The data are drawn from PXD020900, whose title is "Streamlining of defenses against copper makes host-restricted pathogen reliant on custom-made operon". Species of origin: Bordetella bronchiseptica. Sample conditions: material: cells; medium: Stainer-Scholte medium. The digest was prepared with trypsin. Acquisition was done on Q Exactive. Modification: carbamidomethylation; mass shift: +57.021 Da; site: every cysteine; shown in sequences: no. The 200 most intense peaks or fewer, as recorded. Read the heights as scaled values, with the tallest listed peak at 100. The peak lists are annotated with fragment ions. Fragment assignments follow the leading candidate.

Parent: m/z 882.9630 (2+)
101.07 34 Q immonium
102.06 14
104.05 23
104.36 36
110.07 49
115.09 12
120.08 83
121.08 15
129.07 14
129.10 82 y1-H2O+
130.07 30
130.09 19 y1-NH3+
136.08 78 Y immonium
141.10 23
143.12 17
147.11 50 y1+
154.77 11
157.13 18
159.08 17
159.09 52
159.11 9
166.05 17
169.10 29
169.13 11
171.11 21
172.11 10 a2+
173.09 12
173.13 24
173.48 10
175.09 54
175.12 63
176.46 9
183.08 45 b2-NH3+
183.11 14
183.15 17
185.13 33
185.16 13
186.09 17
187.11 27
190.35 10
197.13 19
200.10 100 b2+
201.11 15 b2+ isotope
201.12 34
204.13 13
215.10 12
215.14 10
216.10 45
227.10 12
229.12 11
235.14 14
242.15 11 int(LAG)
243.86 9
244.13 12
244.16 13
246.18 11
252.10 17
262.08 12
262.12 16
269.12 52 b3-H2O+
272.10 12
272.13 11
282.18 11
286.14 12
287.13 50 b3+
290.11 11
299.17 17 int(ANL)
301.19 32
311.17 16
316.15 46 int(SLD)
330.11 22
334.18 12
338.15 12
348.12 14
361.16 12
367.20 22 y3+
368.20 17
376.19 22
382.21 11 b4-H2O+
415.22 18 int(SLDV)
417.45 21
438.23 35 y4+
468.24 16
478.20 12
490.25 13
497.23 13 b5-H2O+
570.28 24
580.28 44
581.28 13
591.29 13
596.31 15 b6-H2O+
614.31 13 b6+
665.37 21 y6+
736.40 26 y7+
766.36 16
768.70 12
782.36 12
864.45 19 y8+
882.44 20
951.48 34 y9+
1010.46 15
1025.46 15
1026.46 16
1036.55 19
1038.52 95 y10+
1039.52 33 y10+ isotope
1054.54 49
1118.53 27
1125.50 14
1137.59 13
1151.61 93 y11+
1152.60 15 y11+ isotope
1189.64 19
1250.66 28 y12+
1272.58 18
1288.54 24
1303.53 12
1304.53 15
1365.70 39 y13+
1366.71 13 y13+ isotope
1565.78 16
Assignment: AQSLDVLSSQANLAGYK
ID confidence: 0.99
PTMs: none; Formula: C76H125N21O27; Error: +3.4 ppm; Matched intensity: 39%; Bonds covered: 13 of 16; Source protein: proton-translocating NAD(P)(+) transhydrogenase (L490_1738, A0ABR4RCX8); Position in protein: 123-139; Observed mass: 1763.911 Da; Residues whose order the peaks leave open: A1-Q2, N12-L13, G15-Y16